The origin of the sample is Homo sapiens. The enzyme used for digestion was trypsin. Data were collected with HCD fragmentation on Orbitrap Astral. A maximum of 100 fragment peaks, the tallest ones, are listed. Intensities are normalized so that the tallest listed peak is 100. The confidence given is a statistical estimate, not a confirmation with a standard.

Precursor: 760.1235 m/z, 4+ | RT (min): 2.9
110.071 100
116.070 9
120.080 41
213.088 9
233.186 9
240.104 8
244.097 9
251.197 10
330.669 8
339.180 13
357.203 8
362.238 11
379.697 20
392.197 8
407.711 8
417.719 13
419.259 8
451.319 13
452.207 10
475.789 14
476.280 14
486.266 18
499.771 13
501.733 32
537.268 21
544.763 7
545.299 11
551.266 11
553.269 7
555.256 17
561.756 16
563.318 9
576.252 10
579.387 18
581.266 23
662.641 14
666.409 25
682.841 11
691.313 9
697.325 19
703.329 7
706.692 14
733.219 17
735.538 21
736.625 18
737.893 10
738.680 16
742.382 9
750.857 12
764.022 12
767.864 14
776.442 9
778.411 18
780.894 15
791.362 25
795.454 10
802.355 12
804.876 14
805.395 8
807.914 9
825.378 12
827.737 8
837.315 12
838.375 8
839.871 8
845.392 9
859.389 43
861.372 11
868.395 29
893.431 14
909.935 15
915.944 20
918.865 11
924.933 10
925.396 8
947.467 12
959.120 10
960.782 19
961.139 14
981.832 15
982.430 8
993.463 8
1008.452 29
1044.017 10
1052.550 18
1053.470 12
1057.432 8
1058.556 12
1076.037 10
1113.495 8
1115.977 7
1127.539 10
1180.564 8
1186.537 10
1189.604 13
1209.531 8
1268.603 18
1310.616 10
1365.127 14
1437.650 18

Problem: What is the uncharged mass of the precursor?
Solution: 3036.465 Da = 4 × (m/z − 1.00728).

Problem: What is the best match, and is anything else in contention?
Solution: [+304.2071]-GNSDQDSFLHENSLHQEESQK[+304.2071]
How sure: firm
Could also be: none

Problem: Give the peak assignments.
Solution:
m/z 110.071: immonium H
m/z 120.080: immonium F
m/z 362.238: b1
m/z 451.319: y1
m/z 476.280: b2
m/z 545.299: b3-18
m/z 563.318: b3
m/z 579.387: y2
m/z 662.641: b15^3
m/z 666.409: y3
m/z 703.329: b10^2
m/z 767.864: b11^2
m/z 791.362: b18^3
m/z 795.454: y4
m/z 807.914: y11-18^2
m/z 859.389: b13-18^2
m/z 868.395: b13^2
m/z 915.944: b14-18^2
m/z 924.933: b14^2
m/z 993.463: b15^2
m/z 1008.452: b7
m/z 1052.550: y6
m/z 1113.495: b17-17^2
m/z 1180.564: y17^2
m/z 1186.537: b18^2
m/z 1189.604: y7
m/z 1268.603: b9

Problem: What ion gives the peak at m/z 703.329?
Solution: Ion b10^2 is the peak at m/z 703.329: the first 10 residues (GNSDQDSFLH), charge 2+.